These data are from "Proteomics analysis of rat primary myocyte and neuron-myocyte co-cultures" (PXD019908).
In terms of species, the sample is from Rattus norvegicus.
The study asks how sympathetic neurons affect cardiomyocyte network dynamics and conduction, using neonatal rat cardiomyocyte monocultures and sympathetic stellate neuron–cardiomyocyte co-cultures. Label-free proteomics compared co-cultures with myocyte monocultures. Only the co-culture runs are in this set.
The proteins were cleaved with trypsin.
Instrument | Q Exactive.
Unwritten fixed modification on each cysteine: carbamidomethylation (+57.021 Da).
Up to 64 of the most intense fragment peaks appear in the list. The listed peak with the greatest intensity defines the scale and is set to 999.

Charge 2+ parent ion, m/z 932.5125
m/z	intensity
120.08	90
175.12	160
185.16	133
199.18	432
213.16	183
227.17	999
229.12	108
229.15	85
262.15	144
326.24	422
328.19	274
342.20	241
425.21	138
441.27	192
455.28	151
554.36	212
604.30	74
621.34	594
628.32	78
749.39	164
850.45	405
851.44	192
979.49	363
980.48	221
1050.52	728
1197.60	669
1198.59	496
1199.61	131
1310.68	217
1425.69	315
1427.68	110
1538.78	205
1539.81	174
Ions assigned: 175.12 = y1 +R | 262.15 = y2 +S | 425.21 = y3 +Y | 621.34 = y5 +PV | 749.39 = y6 +Q | 850.45 = y7 +T | 979.49 = y8 +E | 1050.52 = y9 +A | 1197.60 = y10 +F | 1310.68 = y11 +L | 1425.69 = y12 +D | 1538.78 = y13 +L | 227.17 = b2 +LL | 326.24 = b3 +V | 554.36 = b5 +LD | 604.30 = y5-NH3 | 199.18 = a2 | 185.16 = internal-LV-CO | 213.16 = internal-LV | 229.12 = internal-LD | 328.19 = internal-VLD | 342.20 = internal-LDL | 441.27 = internal-LVLD | 120.08 = imm F
Ranking:
* LLVLDLFAETQPVYSR	99%
Calculated mass: 1863.0142 Da | Explained intensity: 82% | Bond coverage: 13 of 15 | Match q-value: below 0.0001 | Protein match: Alpha-N-acetylglucosaminidase (Naglu, D3ZZL3) | Location: 376-391 | Observed mass: 1863.010 Da | Residues whose order the peaks leave open: P12-V13